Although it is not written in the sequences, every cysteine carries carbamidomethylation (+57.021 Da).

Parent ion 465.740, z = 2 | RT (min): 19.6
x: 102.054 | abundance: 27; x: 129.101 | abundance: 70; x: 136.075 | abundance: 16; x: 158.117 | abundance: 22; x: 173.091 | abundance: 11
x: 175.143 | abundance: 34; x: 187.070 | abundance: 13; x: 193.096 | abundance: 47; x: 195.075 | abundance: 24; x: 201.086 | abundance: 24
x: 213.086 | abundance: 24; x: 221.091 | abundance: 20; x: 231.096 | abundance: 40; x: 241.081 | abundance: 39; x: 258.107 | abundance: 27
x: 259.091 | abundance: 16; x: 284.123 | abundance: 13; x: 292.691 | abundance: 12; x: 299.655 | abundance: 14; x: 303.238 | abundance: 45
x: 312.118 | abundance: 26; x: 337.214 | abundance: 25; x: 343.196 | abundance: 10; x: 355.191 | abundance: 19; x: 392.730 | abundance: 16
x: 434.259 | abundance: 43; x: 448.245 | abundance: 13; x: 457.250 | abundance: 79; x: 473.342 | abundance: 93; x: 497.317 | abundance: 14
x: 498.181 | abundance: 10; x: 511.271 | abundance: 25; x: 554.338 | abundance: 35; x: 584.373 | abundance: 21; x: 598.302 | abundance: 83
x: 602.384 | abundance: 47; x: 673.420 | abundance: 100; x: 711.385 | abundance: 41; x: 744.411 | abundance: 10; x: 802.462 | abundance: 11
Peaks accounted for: 129.10 (y1-H2O); 187.07 (b2); 497.32 (y4); 554.34 (y5); 744.41 (y6)
What it could be:
  ADW[Trp->Kynurenin]GPRPK	0.40
  something unlisted	0.60

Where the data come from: This sample is of Flavobacterium johnsoniae UW101 origin. Conditions of this sample: strain: UW101; material: soluble fraction; extract: SDS-PAGE gel bands, trypsin digest. The sample was digested using trypsin. The measurements were made on Orbitrap Fusion Lumos.